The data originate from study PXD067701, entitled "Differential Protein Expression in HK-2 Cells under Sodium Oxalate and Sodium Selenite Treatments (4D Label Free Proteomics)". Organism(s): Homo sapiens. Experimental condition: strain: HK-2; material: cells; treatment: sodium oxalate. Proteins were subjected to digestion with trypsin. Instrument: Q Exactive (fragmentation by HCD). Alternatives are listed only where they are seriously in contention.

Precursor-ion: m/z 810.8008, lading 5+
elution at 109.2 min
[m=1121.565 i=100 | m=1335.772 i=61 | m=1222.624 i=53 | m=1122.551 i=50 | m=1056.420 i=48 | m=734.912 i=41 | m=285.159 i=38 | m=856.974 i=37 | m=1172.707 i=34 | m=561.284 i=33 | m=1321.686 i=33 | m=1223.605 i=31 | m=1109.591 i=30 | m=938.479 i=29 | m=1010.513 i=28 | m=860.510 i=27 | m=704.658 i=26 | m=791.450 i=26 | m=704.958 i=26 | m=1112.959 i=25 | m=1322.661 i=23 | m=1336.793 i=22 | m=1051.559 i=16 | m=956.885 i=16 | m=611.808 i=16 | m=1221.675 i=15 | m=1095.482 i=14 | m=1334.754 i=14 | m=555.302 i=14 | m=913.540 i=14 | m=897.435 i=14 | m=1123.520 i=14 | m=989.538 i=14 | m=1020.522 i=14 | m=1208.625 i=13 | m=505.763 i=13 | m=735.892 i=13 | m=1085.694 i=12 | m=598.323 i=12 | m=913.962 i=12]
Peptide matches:
1. AQPNHDPNTHHC[Carbamidomethyl]LC[Carbamidomethyl]GADADLIMLGLATHEPNFTIIR, possible
Precursor neutral mass: 4048.968 Da
Annotated peaks: [(1056.420, "b19++"), (734.912, "y13++"), (856.974, "y15++"), (1109.591, "y9-NH3"), (860.510, "y7"), (791.450, "y14++"), (1112.959, "b20++"), (1095.482, "b10-NH3"), (555.302, "y9-NH3++"), (989.538, "y8")]